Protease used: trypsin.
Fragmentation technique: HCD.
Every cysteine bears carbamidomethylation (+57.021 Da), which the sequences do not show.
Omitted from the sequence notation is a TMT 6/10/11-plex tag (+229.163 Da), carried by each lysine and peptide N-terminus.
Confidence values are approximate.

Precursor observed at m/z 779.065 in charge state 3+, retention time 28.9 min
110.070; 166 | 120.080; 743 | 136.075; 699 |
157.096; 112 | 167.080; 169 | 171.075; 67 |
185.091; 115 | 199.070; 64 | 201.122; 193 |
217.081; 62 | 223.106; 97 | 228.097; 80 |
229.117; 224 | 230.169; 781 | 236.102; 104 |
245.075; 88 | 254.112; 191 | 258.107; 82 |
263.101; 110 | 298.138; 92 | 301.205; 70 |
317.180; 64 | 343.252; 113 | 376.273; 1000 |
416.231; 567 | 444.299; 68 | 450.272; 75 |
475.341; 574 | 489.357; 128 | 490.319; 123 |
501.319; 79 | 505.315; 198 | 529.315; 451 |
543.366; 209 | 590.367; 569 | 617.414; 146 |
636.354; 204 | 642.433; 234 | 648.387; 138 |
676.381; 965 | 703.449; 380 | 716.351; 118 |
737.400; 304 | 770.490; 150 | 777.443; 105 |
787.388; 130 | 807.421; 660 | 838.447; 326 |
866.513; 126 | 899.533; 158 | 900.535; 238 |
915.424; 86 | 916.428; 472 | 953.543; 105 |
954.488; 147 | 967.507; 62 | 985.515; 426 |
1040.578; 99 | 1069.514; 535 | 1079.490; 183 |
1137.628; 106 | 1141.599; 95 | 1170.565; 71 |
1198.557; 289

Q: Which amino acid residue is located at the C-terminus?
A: Lysine [K].

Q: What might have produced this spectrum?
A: ADIFMFDEPSSYLDVK
P(correct): 99%

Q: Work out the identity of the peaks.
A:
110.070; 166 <none> | 120.080; 743 <imm. F> | 136.075; 699 <imm. Y> |
157.096; 112 <internal PS-28> | 167.080; 169 <internal PS-18> | 171.075; 67 <none> |
185.091; 115 <internal PS> | 199.070; 64 <none> | 201.122; 193 <internal DI-28> |
217.081; 62 <internal DE-28> | 223.106; 97 <none> | 228.097; 80 <none> |
229.117; 224 <internal DI> | 230.169; 781 <whole tag> | 236.102; 104 <none> |
245.075; 88 <internal DE> | 254.112; 191 <none> | 258.107; 82 <none> |
263.101; 110 <internal FD> | 298.138; 92 <none> | 301.205; 70 <b1> |
317.180; 64 <none> | 343.252; 113 <none> | 376.273; 1000 <y1> |
416.231; 567 <b2> | 444.299; 68 <none> | 450.272; 75 <none> |
475.341; 574 <y2> | 489.357; 128 <none> | 490.319; 123 <none> |
501.319; 79 <a3> | 505.315; 198 <none> | 529.315; 451 <b3> |
543.366; 209 <none> | 590.367; 569 <y3> | 617.414; 146 <none> |
636.354; 204 <none> | 642.433; 234 <none> | 648.387; 138 <a4> |
676.381; 965 <b4> | 703.449; 380 <y4> | 716.351; 118 <none> |
737.400; 304 <none> | 770.490; 150 <none> | 777.443; 105 <none> |
787.388; 130 <none> | 807.421; 660 <b5> | 838.447; 326 <none> |
866.513; 126 <y5> | 899.533; 158 <none> | 900.535; 238 <none> |
915.424; 86 <none> | 916.428; 472 <none> | 953.543; 105 <y6> |
954.488; 147 <b6> | 967.507; 62 <none> | 985.515; 426 <none> |
1040.578; 99 <y7> | 1069.514; 535 <b7> | 1079.490; 183 <none> |
1137.628; 106 <y8> | 1141.599; 95 <none> | 1170.565; 71 <a8> |
1198.557; 289 <b8>
Further peaks fit a co-eluting peptide: ITVVQEVDTVEICGALK (3+), giving b2 = 444.30, y2 = 489.36, b3 = 543.37, y4 = 617.41, b4 = 642.43, b5 = 770.49, y5 = 777.44, b6 = 899.53